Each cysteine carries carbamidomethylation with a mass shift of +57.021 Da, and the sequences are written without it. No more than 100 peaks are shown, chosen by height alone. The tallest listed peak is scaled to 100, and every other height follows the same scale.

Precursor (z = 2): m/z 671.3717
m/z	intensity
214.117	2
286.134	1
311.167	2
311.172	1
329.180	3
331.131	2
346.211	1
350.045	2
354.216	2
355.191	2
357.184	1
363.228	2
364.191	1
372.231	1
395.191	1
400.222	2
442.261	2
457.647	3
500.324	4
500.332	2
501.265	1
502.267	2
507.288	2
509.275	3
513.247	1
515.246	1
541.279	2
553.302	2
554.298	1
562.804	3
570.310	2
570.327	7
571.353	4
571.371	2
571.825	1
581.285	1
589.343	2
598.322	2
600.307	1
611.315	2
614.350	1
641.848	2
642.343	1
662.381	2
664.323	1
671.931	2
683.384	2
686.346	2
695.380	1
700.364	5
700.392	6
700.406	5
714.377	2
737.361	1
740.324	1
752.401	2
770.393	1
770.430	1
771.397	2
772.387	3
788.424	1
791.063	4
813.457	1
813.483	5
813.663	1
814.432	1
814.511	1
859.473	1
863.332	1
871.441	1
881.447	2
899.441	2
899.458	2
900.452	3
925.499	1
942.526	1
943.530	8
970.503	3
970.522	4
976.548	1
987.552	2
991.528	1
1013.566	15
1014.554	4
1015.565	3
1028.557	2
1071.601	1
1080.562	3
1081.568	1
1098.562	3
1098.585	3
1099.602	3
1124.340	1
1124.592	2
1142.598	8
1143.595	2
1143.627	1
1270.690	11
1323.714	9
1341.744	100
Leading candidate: AKEAELQ[Deamidated]AKQPK (0.99)
Modifications: deamidation on Q7
Formula: C58H100N16O20
Intensity explained: 56%
Cleavages seen: 11 of 11
Precursor neutral mass: 1340.729 Da
Annotated peaks: {"1341.74": "parent", "1013.57": "y9", "1270.69": "y11", "1142.60": "y10", "700.41": "y6", "813.48": "y7", "500.32": "y4", "970.52": "b9", "571.35": "y5", "329.18": "b3", "1080.56": "b10-H2O", "1098.59": "b10", "562.80": "y10-H2O++", "771.40": "b7", "541.28": "b10-NH3++", "662.38": "parent-H2O++", "683.38": "y6-NH3", "1143.60": "y10 isotope", "354.22": "y3-H2O", "1124.59": "y10-H2O", "507.29": "y9++", "400.22": "b4", "598.32": "b11++", "355.19": "y3-NH3", "372.23": "y3", "942.53": "y8", "925.50": "y8-NH3", "1081.57": "b10-H2O isotope", "311.17": "b3-H2O"}

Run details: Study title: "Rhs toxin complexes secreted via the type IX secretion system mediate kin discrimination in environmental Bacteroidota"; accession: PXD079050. Species of origin: Chryseobacterium nematophagum. Conditions of this sample: material: culture supernatant (secreted proteins); genotype: wild type; time: overnight culture; extract: TCA precipitation. The protease used was trypsin. The peptides were measured on timsTOF HT.